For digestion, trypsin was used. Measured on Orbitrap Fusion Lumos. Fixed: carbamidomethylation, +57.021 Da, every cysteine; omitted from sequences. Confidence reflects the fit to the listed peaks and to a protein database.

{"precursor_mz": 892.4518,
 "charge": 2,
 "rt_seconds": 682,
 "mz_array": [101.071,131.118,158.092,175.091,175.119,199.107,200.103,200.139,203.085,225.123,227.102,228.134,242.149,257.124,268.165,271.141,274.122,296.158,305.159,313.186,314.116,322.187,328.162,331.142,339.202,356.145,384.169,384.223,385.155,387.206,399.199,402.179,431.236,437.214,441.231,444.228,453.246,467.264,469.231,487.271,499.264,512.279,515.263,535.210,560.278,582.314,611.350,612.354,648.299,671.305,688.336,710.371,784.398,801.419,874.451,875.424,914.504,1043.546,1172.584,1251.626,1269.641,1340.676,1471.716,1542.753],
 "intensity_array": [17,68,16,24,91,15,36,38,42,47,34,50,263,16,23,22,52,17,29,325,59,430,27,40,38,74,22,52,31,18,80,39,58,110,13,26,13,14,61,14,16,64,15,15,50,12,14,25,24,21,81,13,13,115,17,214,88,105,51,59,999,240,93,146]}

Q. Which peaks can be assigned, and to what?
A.
mz,ion
175.119,y1 +R
431.236,y3 +QQ
560.278,y4 +E
688.336,y5 +Q
801.419,y6 +L
914.504,y7 +I
1043.546,y8 +E
1172.584,y9 +E
1269.641,y10 +P
1340.676,y11 +A
1471.716,y12 +M
1542.753,y13 +A
242.149,b2 +LQ
313.186,b3 +A
444.228,b4 +M
515.263,b5 +A
158.092,y1-NH3
671.305,y5-NH3
784.398,y6-NH3
1251.626,y10-H2O
225.123,b2-NH3
296.158,b3-NH3
487.271,a5
175.091,AM-CO internal
199.107,PE-CO internal
200.103,QA internal
203.085,AM internal
227.102,PE internal
257.124,QQ internal
274.122,AMA internal
331.142,QAM internal
356.145,PEE internal
402.179,QAMA internal
469.231,PEEI internal
582.314,PEEIL internal
710.371,PEEILQ internal
101.071,immonium Q

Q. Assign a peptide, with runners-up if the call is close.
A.
- LQAMAPEEILQEQQR (secure)

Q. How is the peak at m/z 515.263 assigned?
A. The ion at m/z 515.263 is b5, corresponding to the first 5 residues (LQAMA), charge 1+.

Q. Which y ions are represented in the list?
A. y1, y3, y4, y5, y6, y7, y8, y9, y10, y11, y12 and y13.

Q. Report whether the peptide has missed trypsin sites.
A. No site was missed.